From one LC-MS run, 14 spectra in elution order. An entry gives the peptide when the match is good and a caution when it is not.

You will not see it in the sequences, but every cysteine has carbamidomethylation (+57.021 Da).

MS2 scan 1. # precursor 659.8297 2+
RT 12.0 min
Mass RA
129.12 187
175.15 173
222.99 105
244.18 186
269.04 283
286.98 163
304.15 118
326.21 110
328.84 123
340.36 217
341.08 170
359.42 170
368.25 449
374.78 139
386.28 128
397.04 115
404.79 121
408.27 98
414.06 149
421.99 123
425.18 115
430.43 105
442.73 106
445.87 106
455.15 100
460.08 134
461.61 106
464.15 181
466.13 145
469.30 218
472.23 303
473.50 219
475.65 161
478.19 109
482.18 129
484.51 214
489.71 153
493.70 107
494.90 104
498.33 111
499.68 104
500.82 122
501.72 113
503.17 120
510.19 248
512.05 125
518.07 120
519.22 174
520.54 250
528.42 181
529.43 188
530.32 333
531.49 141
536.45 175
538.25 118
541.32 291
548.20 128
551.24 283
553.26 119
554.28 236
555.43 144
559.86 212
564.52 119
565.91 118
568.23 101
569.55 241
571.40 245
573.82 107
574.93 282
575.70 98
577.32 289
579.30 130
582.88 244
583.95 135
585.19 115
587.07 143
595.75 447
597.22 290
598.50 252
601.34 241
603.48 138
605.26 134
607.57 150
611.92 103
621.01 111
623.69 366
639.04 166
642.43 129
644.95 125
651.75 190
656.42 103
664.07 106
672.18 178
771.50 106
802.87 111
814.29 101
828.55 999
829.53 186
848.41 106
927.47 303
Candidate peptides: no reliable match

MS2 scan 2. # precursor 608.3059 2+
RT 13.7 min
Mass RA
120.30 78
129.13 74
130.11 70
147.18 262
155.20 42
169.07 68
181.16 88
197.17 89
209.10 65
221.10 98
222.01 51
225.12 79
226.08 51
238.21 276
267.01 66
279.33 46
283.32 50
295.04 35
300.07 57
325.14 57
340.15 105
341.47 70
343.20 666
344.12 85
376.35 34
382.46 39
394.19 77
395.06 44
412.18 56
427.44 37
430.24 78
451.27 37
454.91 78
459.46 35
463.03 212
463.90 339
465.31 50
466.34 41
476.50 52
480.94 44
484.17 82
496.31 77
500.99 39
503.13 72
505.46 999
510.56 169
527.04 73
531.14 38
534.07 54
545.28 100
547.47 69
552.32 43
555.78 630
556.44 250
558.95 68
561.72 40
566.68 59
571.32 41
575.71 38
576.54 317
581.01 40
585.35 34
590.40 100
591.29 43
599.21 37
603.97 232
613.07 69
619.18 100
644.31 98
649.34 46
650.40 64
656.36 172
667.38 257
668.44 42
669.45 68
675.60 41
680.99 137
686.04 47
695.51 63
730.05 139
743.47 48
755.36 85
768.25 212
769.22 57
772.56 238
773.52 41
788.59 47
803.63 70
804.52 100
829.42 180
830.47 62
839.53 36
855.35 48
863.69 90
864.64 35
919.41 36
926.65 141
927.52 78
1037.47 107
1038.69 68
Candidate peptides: not identified

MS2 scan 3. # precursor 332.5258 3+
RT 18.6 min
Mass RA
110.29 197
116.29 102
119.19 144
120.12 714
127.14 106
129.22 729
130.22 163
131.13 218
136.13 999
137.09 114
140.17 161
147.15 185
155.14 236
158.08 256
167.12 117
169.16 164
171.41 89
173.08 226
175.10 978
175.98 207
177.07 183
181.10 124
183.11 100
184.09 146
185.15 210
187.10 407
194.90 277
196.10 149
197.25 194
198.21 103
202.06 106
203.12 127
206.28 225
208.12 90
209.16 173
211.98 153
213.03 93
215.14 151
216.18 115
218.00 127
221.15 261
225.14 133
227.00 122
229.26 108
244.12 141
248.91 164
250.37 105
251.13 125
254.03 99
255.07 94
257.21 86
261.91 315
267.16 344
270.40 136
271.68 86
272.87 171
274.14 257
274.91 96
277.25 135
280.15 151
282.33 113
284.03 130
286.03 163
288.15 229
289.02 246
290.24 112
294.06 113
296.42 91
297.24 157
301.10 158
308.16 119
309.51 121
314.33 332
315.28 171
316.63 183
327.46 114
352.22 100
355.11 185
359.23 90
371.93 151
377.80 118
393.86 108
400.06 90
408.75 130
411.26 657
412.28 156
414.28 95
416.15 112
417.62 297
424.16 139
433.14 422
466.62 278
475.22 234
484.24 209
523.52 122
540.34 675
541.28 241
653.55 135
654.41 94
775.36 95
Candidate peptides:
1) LQTLEHVR (fair)
Interpreted peaks:
- y1, 175.10
- y2, 274.14
- y5 2+, 327.46
- y6 2+, 377.80
- y3, 411.26
- y3 iso1, 412.28
- y4, 540.34
- y4 iso1, 541.28

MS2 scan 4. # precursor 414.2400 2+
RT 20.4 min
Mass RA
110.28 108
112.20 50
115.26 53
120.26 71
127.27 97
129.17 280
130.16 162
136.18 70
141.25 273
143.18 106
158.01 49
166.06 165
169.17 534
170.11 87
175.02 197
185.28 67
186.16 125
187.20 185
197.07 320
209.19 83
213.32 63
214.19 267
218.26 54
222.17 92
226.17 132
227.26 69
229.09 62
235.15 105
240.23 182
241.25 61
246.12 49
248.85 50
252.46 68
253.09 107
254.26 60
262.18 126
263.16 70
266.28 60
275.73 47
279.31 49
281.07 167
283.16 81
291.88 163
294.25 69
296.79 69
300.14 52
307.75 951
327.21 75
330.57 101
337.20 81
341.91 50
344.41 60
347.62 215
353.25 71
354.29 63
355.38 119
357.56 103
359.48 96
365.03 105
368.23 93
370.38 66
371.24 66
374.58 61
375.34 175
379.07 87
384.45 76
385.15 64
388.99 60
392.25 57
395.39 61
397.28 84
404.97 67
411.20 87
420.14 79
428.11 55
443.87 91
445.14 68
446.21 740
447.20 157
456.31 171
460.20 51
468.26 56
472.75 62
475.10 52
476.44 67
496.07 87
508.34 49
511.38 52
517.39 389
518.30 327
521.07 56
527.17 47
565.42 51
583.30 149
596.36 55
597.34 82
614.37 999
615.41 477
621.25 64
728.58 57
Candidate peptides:
1) VNPAAISR (firm)
Chemical formula: C35H62N12O11; Mass error: -0.8 ppm; Share of listed intensity explained: 39%; Bond coverage: 6 of 7
Interpreted peaks:
- y1, 175.02
- a2, 186.16
- b2-NH3, 197.07
- b2, 214.19
- y2, 262.18
- a3, 283.16
- b3-NH3, 294.25
- y6 2+, 307.75
- y3, 375.34
- y4, 446.21
- y4 iso1, 447.20
- y5, 517.39
- y6-H2O, 596.36
- y6-NH3, 597.34
- y6, 614.37
- y6 iso1, 615.41

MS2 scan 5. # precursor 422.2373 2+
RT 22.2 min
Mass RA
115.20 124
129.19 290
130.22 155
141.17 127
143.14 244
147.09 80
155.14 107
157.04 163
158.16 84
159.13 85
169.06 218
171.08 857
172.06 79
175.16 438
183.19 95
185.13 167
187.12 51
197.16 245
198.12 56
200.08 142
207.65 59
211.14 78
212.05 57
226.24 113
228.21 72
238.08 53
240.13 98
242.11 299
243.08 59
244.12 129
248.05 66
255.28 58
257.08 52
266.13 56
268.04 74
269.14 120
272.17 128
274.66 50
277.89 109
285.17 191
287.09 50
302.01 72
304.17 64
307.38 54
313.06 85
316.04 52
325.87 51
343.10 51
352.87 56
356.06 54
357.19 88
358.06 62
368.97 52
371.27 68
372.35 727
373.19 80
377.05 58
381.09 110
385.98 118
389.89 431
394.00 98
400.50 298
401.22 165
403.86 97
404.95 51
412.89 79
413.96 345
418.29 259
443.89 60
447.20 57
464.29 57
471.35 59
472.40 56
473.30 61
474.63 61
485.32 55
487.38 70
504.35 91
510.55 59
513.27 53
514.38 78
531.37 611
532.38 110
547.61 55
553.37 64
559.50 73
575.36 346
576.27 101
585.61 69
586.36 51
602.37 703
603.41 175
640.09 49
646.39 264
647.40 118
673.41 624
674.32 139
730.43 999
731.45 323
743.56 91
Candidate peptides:
1) LGAALNER (good)
Chemical formula: C35H62N12O12; Mass error: -1.1 ppm; Share of listed intensity explained: 39%; Bond coverage: 7 of 7
Interpreted peaks:
- a2, 143.14
- b2, 171.08
- y1, 175.16
- b3, 242.11
- y2, 304.17
- y3-NH3, 401.22
- y3, 418.29
- y4, 531.37
- y4 iso1, 532.38
- y5, 602.37
- y5 iso1, 603.41
- y6, 673.41
- y6 iso1, 674.32
- y7, 730.43
- y7 iso1, 731.45

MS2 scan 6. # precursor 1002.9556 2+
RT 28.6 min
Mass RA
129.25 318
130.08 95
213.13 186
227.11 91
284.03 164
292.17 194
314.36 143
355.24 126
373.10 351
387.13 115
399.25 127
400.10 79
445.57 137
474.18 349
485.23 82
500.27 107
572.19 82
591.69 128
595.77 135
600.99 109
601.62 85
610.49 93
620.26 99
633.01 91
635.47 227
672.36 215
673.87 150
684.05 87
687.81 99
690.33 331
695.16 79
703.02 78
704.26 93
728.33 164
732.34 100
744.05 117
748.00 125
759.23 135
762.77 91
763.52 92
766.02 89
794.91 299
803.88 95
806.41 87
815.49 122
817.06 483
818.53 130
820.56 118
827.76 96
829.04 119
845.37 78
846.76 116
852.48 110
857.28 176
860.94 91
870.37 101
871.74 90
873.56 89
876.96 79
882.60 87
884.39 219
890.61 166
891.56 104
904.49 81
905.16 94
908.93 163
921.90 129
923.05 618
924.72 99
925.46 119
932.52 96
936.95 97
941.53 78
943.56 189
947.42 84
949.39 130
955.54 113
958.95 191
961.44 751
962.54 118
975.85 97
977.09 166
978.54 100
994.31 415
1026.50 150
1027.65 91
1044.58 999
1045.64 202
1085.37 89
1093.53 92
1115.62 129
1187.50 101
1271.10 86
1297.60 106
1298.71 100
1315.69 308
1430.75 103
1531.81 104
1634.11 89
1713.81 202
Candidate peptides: no confident match

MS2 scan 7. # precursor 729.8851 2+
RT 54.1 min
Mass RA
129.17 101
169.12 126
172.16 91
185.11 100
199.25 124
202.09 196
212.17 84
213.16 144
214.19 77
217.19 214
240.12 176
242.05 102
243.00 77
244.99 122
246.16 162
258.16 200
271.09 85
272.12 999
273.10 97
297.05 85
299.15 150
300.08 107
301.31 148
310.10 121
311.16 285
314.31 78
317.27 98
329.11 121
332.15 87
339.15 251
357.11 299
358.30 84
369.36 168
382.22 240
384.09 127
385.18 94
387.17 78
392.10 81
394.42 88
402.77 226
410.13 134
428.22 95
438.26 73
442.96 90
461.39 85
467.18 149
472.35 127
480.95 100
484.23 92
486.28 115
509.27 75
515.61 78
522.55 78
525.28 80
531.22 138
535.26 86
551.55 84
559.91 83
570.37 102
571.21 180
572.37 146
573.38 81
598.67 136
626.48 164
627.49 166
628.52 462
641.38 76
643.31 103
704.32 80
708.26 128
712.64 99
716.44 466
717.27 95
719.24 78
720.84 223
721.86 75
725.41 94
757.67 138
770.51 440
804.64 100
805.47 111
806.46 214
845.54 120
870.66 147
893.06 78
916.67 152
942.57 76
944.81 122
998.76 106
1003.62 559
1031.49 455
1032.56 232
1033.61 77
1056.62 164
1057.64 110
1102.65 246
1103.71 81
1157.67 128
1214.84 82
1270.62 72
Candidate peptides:
1) VGTVVSAEPFPEAR (firm)
Chemical formula: C65H103N17O21; Mass error: +2.9 ppm; Share of listed intensity explained: 20%; Bond coverage: 7 of 13
Interpreted peaks:
- a2, 129.17
- b3-H2O, 240.12
- y2, 246.16
- b3, 258.16
- b4-H2O, 339.15
- b5-H2O, 438.26
- y4, 472.35
- b6-H2O, 525.28
- y6, 716.44
- y6 iso1, 717.27
- prec-H2O 2+, 720.84
- b8-H2O, 725.41
- y7, 845.54
- y9, 1003.62
- y10, 1102.65
- y10 iso1, 1103.71

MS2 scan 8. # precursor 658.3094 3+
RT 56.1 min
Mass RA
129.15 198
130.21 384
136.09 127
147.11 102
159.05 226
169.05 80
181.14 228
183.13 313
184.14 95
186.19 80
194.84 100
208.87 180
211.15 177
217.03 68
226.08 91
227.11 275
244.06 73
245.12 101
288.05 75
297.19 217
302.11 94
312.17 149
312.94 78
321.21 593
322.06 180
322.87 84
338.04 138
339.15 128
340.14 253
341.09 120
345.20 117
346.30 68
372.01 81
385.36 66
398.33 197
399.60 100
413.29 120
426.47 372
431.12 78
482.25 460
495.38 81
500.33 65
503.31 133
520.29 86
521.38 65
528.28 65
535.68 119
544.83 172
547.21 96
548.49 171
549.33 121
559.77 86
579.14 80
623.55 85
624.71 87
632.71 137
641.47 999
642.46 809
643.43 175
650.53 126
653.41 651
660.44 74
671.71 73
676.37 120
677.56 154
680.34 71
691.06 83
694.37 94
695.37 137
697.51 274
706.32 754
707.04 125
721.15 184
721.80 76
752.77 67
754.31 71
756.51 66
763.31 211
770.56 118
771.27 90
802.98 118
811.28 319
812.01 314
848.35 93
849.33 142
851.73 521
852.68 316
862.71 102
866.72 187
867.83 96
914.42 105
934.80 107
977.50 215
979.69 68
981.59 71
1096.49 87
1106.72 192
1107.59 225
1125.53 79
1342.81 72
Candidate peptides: none found

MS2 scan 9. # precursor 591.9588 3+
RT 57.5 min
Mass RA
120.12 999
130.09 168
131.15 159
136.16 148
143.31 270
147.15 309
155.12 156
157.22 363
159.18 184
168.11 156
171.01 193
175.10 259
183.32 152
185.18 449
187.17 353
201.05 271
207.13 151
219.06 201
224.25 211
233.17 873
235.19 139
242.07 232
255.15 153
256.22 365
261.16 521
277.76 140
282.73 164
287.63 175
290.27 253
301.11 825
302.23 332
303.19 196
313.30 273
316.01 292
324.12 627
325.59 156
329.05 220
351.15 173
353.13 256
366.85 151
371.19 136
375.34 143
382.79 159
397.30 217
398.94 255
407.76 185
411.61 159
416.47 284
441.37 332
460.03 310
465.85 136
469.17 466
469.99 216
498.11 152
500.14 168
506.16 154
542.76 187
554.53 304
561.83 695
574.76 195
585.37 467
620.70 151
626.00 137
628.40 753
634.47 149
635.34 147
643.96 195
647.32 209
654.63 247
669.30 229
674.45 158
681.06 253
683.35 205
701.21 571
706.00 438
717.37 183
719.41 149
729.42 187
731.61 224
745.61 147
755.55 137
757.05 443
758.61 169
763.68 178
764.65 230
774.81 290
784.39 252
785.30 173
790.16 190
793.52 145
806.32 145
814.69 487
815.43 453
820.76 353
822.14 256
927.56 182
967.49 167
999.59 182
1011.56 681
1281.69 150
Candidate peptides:
1) LFLCTQNIDDLHER (firm)
Chemical formula: C76H120N22O25S; Mass error: +1.7 ppm; Share of listed intensity explained: 20%; Bond coverage: 8 of 13; Protein: NAD-dependent protein deacylase (cobB, A0AAX3WP20); Location: 86-99
Interpreted peaks:
- Imm-F, 120.12
- y1-H2O, 157.22
- y1, 175.10
- a2, 233.17
- b2, 261.16
- y3, 441.37
- y4, 554.53
- y5, 669.30
- y11 2+, 701.21
- y6, 784.39
- y8, 1011.56

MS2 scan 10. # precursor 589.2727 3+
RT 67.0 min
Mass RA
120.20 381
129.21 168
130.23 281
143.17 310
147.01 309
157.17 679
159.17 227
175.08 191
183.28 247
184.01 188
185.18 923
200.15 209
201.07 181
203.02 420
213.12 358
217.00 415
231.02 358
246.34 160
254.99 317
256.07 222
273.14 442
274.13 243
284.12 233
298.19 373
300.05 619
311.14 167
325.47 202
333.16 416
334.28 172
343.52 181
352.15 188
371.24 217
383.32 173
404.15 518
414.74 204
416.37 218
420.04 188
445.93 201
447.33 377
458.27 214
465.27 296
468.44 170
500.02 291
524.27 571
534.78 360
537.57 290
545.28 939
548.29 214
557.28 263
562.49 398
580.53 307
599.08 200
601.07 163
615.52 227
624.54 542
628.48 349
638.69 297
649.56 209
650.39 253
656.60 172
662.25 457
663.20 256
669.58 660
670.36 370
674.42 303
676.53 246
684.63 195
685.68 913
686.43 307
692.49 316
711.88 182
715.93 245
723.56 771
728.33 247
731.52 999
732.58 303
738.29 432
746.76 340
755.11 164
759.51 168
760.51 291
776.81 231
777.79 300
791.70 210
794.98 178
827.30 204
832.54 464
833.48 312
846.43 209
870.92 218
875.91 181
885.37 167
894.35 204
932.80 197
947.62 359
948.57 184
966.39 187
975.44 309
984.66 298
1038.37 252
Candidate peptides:
1) RVDPCMSEVFPWDK (good)
Chemical formula: C78H116N20O23S2; Mass error: -0.1 ppm; Share of listed intensity explained: 11%; Bond coverage: 9 of 13; Protein: Alcohol dehydrogenase (adhA, Q49134); Location: 375-388
Interpreted peaks:
- Imm-F, 120.20
- y1, 147.01
- Imm-W, 159.17
- b3, 371.24
- b4, 468.44
- y4, 545.28
- b5, 628.48
- y5, 692.49
- b6, 759.51
- b7, 846.43
- b8, 975.44

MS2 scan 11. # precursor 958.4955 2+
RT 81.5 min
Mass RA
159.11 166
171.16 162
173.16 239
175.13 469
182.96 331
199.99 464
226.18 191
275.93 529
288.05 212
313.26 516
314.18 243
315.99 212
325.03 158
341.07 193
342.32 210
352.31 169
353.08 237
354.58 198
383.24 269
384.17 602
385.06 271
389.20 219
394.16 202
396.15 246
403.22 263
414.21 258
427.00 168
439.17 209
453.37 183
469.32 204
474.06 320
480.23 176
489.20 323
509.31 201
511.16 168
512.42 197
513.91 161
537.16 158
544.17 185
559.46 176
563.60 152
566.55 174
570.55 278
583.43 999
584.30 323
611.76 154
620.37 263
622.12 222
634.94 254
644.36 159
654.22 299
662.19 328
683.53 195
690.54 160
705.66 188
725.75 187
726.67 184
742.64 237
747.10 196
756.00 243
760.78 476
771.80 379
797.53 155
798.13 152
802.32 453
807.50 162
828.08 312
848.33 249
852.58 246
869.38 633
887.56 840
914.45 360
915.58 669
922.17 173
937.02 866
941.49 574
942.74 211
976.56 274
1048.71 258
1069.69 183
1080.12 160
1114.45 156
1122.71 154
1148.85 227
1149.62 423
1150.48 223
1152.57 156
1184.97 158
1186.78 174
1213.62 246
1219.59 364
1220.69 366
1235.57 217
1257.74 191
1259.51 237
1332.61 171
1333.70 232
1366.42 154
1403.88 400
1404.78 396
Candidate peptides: no peptide assigned

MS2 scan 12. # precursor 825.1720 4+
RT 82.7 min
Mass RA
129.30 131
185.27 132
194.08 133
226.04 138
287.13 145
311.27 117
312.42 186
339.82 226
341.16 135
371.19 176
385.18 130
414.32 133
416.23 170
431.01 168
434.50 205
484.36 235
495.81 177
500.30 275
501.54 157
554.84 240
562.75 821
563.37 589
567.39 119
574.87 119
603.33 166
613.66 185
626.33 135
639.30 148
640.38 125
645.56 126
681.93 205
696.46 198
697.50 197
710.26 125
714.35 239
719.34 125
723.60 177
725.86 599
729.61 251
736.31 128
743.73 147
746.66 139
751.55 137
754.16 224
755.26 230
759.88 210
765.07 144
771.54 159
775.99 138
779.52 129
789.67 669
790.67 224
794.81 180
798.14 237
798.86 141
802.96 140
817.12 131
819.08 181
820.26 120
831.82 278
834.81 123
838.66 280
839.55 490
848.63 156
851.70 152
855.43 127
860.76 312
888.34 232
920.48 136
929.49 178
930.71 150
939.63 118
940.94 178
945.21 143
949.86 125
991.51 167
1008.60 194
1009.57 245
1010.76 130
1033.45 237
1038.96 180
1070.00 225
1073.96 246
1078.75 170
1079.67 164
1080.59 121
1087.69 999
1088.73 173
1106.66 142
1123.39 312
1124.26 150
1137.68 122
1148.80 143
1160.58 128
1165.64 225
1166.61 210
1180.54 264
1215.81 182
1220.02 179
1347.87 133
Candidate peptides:
1) RSGAGALTGPANAPGQGDTRDSTWLNPFELLK (tentative)
2) RAGAGSLTGPANAPGQGDTRDSTWLNPFELLK (speculative)
Another sequence also explains some of the peaks.
Interpreted peaks (first sequence):
- y4-H2O, 484.36
- b6, 500.30
- b13 2+, 562.75
- b8-H2O, 696.46
- b8, 714.35
- y19 3+, 725.86
- y6, 746.66
- b9, 771.54
- b18 2+, 789.67
- y7 or y14 2+, 860.76
- b11, 939.63
- y18 2+, 1038.96
- b23 2+, 1070.00
- y19 2+, 1087.69
- b13-H2O, 1106.66
- y20 2+, 1123.39
- y22 2+, 1215.81
- y11, 1347.87

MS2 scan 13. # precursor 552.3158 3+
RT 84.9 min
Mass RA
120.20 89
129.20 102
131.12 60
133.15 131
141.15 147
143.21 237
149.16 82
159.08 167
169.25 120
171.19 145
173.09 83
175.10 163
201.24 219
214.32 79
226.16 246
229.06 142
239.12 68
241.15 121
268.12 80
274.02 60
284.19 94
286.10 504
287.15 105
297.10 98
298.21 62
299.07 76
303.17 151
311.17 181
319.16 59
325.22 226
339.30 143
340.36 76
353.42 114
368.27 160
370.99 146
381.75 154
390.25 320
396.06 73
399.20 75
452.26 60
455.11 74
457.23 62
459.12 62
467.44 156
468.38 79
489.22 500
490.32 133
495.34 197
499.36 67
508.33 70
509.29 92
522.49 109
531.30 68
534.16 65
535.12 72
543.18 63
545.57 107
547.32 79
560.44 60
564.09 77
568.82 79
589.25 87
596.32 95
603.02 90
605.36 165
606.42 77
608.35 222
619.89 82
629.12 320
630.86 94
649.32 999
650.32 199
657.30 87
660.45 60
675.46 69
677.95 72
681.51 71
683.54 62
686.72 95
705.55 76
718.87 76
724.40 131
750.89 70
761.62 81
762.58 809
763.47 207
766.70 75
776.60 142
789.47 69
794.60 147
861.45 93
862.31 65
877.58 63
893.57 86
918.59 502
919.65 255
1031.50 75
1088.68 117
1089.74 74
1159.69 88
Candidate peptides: unassigned

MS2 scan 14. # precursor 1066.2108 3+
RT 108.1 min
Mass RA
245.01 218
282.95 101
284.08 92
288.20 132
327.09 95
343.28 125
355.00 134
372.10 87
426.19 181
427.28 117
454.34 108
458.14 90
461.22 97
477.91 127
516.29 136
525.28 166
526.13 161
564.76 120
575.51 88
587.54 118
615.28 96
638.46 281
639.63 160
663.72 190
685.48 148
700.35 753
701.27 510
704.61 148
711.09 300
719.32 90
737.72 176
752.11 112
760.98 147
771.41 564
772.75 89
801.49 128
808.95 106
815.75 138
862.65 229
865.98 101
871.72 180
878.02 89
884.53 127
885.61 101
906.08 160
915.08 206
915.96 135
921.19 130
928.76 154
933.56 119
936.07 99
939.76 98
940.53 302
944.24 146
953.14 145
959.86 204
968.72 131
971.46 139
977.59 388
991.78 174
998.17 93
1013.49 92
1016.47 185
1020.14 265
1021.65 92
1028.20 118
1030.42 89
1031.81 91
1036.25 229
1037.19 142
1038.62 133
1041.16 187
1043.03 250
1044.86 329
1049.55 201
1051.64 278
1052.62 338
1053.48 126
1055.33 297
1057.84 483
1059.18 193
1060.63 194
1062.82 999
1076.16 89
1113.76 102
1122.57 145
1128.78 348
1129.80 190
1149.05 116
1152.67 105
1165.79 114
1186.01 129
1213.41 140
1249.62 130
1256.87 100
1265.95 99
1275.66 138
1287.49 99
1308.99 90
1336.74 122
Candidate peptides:
1) LVPGEAAVPFNALAVCEADGSPFIAPWLER (good)
Chemical formula: C147H222N36O42S; Mass error: +1.3 ppm; Share of listed intensity explained: 15%; Bond coverage: 7 of 29; Protein: AMP-binding protein (KEC54_21200, A0AAX3WDW5); Location: 353-382
Interpreted peaks:
- b7, 638.46
- y5, 700.35
- y6, 771.41
- y7, 884.53
- b20 2+, 991.78
- y19 2+, 1051.64
- y9, 1128.78
- y9 iso1, 1129.80

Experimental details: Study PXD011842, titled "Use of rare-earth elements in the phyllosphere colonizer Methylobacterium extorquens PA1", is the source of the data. The analysed material came from Methylorubrum extorquens PA1. Sample conditions: strain: PA1; material: bacterial cells. Peptides were generated by digestion with trypsin. The instrument in this experiment was Orbitrap Fusion; ions were fragmented by HCD. MS2 resolution: low (0.5 m/z tolerance).